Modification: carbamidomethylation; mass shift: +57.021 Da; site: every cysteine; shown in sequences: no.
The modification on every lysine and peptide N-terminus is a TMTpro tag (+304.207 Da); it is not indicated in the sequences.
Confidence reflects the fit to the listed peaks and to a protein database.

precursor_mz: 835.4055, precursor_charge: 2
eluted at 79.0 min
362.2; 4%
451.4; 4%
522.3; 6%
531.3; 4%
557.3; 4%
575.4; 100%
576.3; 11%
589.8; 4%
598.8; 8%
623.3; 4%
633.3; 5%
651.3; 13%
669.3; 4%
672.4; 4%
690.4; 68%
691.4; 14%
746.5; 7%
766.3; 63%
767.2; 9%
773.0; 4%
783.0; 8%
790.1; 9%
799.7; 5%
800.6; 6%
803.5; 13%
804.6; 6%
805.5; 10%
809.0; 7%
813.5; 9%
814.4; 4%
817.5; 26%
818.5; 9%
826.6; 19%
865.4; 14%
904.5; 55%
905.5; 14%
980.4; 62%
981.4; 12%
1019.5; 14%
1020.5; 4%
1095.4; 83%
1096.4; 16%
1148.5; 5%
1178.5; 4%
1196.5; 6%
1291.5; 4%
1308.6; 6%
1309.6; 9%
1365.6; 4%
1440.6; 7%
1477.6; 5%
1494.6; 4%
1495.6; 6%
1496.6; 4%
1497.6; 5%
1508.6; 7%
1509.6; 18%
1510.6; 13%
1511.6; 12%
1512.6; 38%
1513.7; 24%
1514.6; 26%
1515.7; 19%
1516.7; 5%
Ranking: {"GCEDVDDTLSVR": "confident, 99%"}
Modifications: only the fixed ones; Calculated mass: 1668.7950 Da; Cleavages seen: 10 of 11; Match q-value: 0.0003; Protein: DIS3-like exonuclease 1 (DIS3L, Q8TF46); Protein's organism: Homo sapiens
Fragment annotation: 362.2 b(1); 522.3 b(2); 557.3 y(5)-H2O; 575.4 y(5); 576.3 y(5) isotope; 623.3 a(3); 633.3 b(3)-H2O; 651.3 b(3); 672.4 y(6)-H2O; 690.4 y(6); 691.4 y(6) isotope; 766.3 b(4); 767.2 b(4) isotope; 805.5 y(7); 826.6 p-H2O(2+); 865.4 b(5); 904.5 y(8); 905.5 y(8) isotope; 980.4 b(6); 981.4 b(6) isotope; 1019.5 y(9); 1020.5 y(9) isotope; 1095.4 b(7); 1096.4 b(7) isotope; 1148.5 y(10); 1178.5 b(8)-H2O; 1196.5 b(8); 1308.6 y(11); 1309.6 b(9); 1477.6 b(11)-H2O; 1495.6 b(11); 1496.6 b(11) isotope

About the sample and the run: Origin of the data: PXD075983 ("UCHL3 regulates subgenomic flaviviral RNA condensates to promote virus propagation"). Organism: Homo sapiens. The study asks which host proteins associate with Zika virus subgenomic flaviviral RNA (sfRNA) during infection. HEK293 cells expressing a BoxB-tagged sfRNA or a control RNA motif together with the BASU biotin ligase were infected with Zika virus or mock-infected, and biotinylated proteins were captured on streptavidin and quantified by isobaric-labelled LC-MS/MS. Biotin-labelled proteins captured on streptavidin magnetic beads, eluted by boiling, digested, TMT labelled, peptides fractionated; LC-MS/MS on Q Exactive Orbitrap. Conditions of this sample: strain: HEK293; material: streptavidin pulldown of cell lysate; extract: biotinylated proteins (BASU proximity labelling, streptavidin enrichment); mixed conditions: ZIKV sfRNA-BoxB or control RNA motif, Zika virus or mock infection. Proteolysis was carried out with trypsin. Acquisition: CID on Q Exactive HF. Low-resolution MS/MS; allow 0.5 m/z on fragment masses.